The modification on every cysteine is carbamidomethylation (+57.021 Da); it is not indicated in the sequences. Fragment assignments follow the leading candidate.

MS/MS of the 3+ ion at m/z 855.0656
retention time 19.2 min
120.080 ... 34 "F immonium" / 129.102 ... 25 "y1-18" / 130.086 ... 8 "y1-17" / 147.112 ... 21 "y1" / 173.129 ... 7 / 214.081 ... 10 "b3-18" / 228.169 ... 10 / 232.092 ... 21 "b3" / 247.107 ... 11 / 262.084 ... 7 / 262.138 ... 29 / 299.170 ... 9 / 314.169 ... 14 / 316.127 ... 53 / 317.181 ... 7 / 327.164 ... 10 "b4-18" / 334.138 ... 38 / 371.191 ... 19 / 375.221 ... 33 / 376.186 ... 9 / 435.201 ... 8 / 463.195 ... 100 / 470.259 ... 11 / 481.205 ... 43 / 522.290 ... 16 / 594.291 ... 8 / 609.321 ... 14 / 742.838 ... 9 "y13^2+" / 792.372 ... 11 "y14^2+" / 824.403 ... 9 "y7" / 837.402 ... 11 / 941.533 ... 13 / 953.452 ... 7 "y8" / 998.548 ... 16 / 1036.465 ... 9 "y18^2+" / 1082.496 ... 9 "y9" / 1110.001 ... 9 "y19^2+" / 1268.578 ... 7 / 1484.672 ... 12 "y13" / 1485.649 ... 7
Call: SGSIFNNM[Oxidation]IVTDSVEEAKDFSEK
Posterior probability: 0.90
Mods: oxidation on M8
Theoretical neutral mass: 2562.1796 Da
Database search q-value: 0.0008
Protein: Calreticulin (crtA, Q23858)
Neutral mass: 2562.175 Da
Residues whose order the peaks leave open: S1-S3, N6-I9, T11-V14, A17-E22

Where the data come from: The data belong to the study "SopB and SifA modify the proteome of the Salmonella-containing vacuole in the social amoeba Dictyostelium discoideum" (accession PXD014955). The study covers Dictyostelium discoideum and Salmonella enterica subsp. enterica serovar Typhimurium str. 14028S. Peptides were generated by digestion with trypsin. For these measurements the instrument was Q Exactive and fragmentation was done by HCD.